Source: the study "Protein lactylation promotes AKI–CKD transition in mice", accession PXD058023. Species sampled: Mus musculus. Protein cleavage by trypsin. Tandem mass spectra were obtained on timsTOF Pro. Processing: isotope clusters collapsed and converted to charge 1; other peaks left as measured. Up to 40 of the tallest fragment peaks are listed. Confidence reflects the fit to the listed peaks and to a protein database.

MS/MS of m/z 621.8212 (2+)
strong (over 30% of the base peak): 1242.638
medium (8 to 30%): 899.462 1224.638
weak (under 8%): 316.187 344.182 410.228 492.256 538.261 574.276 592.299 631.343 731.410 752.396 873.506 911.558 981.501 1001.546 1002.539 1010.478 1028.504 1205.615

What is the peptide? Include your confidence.
K(+86.04)EFTLEFSR - good

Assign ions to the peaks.
538.261 y4; 752.396 y6; 899.462 y7; 1028.504 y8; 344.182 b2; 592.299 b4; 981.501 b7; 1010.478 y8-H2O; 316.187 a2; 1242.638 prec

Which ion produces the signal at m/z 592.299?
At m/z 592.299: b4, corresponding to the first 4 residues (KEFT), charge 1+.